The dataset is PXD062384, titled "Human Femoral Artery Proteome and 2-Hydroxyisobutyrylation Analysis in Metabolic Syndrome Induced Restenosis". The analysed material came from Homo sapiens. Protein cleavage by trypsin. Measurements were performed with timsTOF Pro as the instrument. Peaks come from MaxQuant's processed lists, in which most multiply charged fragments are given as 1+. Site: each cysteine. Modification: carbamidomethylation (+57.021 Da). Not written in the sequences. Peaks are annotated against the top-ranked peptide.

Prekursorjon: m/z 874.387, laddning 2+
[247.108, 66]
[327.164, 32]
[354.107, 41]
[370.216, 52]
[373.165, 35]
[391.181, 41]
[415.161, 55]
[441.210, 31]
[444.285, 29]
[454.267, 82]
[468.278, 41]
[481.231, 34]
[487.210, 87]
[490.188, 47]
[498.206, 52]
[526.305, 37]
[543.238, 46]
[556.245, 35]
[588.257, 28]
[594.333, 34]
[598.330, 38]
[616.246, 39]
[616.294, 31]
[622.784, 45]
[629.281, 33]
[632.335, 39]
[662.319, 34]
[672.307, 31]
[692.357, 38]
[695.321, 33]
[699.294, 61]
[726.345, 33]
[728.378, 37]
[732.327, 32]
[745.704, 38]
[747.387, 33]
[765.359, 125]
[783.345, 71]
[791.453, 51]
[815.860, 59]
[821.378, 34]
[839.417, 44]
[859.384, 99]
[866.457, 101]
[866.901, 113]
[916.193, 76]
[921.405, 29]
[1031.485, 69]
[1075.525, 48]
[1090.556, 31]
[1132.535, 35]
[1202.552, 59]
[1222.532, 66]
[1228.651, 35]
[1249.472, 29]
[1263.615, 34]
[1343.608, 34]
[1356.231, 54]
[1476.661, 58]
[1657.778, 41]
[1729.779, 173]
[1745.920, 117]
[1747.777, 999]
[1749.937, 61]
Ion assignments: y5 = 692.357 | y8 +HDS = 1031.485 | y9 +T = 1132.535 | y11²⁺ +QE = 695.321 | y12 +S = 1476.661 | b5 = 487.210 | b6 +E = 616.246 | y10-NH3²⁺ = 622.784 | b7-H2O = 699.294 | parent = 1747.777
Proposed sequence: SPSSQETHDSPFCLR
P(correct): 90%
Alternative assignments: n/a
Mods: only the fixed ones | Chemical formula: C72H110N22O27S | Cleavages seen: 6 of 14 | Protein: DEP domain-containing mTOR-interacting protein (DEPTOR, Q8TB45) | Organism: Homo sapiens | Order not shown by the fragments: S1-S3, H8-S10, P11-R15